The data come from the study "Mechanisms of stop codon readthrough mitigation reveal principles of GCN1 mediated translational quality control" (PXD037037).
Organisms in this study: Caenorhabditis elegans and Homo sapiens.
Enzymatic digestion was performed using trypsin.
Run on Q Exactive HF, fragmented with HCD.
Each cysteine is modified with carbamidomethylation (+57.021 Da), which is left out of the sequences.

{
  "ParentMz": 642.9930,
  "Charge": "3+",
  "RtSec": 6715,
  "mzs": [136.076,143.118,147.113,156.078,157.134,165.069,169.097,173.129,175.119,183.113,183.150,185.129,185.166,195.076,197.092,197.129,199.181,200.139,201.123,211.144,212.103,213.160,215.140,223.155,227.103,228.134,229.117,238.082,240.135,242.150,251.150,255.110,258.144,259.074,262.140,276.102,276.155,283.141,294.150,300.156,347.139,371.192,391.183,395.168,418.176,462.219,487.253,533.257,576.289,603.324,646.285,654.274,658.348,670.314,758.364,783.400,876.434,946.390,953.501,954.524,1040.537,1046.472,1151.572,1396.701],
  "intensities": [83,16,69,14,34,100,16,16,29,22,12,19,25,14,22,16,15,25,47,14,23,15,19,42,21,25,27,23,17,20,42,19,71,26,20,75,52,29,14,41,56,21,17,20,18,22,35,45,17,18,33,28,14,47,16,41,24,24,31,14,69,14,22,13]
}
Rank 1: M(+15.99)QAALDLQSGILHAADEK
Match confidence: 0.99
Other possibilities: none in contention
Elemental formula: C81H135N23O29S
Calculated mass: 1925.9517 Da
Precursor error: +2.8 ppm
Share of listed intensity explained: 45%
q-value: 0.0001
Organism: Caenorhabditis elegans
Precursor neutral mass: 1925.957 Da
Residues the ladder does not order: M1-Q2, L7-Q8, G10-I11
Peak annotations: 147.11 y1; 212.10 b2-CH4SO; 258.14 y2-H2O; 259.07 b2-NH3; 276.10 b2; 276.16 y2; 283.14 b3-CH4SO; 300.16 int ALD; 347.14 b3; 371.19 int AALD; 391.18 y3; 395.17 int HAAD; 418.18 b4; 462.22 y4; 533.26 y5; 576.29 y11-NH3^2+; 646.29 b6; 670.31 y6; 783.40 y7; 953.50 y9; 1040.54 y10; 1151.57 y11-NH3; 1396.70 y13